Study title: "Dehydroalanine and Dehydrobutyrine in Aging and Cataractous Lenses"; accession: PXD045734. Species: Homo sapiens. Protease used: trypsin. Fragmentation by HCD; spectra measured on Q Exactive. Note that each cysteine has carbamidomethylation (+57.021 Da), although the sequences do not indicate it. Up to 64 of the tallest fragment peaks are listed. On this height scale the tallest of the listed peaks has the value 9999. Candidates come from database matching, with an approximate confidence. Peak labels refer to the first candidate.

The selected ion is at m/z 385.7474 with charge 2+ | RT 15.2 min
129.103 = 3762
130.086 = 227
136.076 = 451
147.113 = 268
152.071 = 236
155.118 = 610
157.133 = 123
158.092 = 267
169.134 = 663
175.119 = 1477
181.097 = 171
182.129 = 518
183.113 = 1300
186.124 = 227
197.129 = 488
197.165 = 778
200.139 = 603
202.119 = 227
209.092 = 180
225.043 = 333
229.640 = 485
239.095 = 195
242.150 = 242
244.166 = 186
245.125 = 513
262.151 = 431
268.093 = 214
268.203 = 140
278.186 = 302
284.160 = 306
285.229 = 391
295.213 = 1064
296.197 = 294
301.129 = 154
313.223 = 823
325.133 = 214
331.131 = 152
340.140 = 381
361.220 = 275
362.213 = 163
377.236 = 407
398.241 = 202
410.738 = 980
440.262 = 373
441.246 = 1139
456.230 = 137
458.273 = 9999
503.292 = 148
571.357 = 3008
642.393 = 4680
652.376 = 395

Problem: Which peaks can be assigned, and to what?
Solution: 175.119 y1+ +R | 458.273 y4+ +SPV | 229.640 y4++ | 571.357 y5+ +L | 642.393 y6+ +A | 200.139 b2+ +KA | 313.223 b3+ +L | 158.092 y1-NH3+ | 440.262 y4-H2O+ | 441.246 y4-NH3+ | 182.129 b2-H2O+ | 183.113 b2-NH3+ | 295.213 b3-H2O+ | 296.197 b3-NH3+ | 285.229 a3+ | 377.236 prec-NH3++ | 169.134 internal PV-CO | 197.129 internal PV | 284.160 internal SPV

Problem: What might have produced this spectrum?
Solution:
1. KALSPVR - 0.90

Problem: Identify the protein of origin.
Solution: DNA-binding protein inhibitor ID-3 (ID3, Q02535), residues 2 to 8.

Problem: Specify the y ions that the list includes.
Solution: y1, y4, y5 and y6.

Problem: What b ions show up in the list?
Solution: b2 and b3.